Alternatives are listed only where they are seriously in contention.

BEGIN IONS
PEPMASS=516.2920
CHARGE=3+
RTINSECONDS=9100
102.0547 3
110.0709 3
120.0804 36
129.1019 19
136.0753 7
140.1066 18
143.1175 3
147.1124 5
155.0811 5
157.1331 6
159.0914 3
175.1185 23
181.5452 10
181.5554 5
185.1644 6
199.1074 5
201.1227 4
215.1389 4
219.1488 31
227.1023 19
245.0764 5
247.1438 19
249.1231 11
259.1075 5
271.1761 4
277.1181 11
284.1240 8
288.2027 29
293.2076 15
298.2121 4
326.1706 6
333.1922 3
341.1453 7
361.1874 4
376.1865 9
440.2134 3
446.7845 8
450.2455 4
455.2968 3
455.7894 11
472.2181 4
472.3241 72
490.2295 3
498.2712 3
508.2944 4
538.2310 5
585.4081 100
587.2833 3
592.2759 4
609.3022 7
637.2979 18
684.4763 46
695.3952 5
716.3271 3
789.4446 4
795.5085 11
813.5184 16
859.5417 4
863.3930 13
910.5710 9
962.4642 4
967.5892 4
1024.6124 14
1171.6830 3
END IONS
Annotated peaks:
  585.4081 y4
  472.3241 y3
  684.4763 y5
  120.0804 imm F
  219.1488 a2
  288.2027 y2
  175.1185 y1
  247.1438 b2
  227.1023 internal-PE
  637.2979 b6
  813.5184 y6
  293.2076 y4++
  1024.6124 y9
  863.3930 b8
  249.1231 internal-FE-CO
  795.5085 y6-H2O
  455.7894 y7++
  277.1181 internal-FE
  910.5710 y7
  376.1865 b3
  446.7845 y7-H2O++
  284.1240 internal-GPE
  609.3022 a6
  341.1453 internal-GGPE
  326.1706 internal-PEV
  199.1074 internal-PE-CO
  155.0811 internal-GP
  259.1075 internal-FE-H2O
  967.5892 y8
  298.2121 internal-LK[+56.0262]
  271.1761 y2-NH3
  962.4642 b9
  455.2968 y3-NH3
  1171.6830 y10
  102.0547 imm E
Shortlist:
1) VFEFGGPEVLK[+56.0262]LR	0.90
Modifications: propionylation on K11 | Formula: C74H115N17O19 | Theoretical neutral mass: 1545.8555 Da | Explained intensity: 79% | Protein: Quinone oxidoreductase (CRYZ, Q08257) | Position in protein: 13-25 | Order not fixed by the main ion series: V1-F2

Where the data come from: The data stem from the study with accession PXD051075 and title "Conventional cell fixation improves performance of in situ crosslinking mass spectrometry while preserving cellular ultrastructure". Organisms in this study: Escherichia coli and Homo sapiens. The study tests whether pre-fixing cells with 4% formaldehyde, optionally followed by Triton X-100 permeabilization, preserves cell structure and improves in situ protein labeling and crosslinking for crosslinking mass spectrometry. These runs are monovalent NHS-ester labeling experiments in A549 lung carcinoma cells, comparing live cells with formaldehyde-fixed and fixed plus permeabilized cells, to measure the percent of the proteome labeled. The sample: strain: A549; material: cells; treatment: no fixation; dose: 1 mM labeling reagent; time: 30 min labeling; medium: Ham's F-12K with 10% FBS. For digestion, trypsin was used. The fragmentation method was HCD, and the measurements were made on Orbitrap Eclipse.